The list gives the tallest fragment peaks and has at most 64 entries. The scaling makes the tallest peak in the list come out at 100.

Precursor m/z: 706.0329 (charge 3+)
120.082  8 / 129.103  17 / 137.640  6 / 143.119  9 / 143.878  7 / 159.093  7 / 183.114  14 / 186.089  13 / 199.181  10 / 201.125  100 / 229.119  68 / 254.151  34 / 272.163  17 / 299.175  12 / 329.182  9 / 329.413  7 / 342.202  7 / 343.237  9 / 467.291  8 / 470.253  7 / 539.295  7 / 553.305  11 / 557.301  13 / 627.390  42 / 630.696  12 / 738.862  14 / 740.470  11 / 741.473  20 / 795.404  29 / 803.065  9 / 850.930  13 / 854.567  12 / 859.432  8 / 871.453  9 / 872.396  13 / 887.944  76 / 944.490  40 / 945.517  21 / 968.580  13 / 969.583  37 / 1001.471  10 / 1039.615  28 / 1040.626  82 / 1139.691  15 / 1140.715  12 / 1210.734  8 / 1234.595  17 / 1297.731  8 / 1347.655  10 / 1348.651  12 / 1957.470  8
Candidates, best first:
- DLLGQLELSFKDGETHWK (0.99)
Modifications: none; Molecular formula: C96H146N24O30; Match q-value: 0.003; Termini: one end was not made by the enzyme
Matched peaks:
- 201.125: a2
- 887.944: y15^2
- 229.119: b2
- 944.490: y16^2
- 795.404: y13^2
- 129.103: y1-H2O
- 1234.595: y10
- 738.862: y12^2
- 872.396: y7
- 186.089: int GQ
- 850.930: y14-NH3^2
- 859.432: y14^2
- 120.082: imm. F
- 470.253: y3
- 159.093: imm. W
- 342.202: b3

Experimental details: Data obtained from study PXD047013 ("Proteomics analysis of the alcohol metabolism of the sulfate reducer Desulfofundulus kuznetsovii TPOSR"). The biological source of the sample is Desulfofundulus sp. TPOSR. The study asks which enzymes a newly isolated thermophilic sulfate reducer uses to oxidise methanol, since its methyl transferase operon is incomplete. Cells were grown with sulfate and methanol, ethanol or lactate as electron donor, in medium with or without cobalt and vitamin B12, and whole-cell proteomes were compared by label-free quantification. Conditions of this sample: strain: TPOSR (DSM 110707); genome: GCF_011393055.1; material: cells; treatment: methanol (20 mM) as electron donor; time: mid-exponential phase. The proteins underwent trypsin digestion. Data were collected with HCD fragmentation on Orbitrap Exploris 480.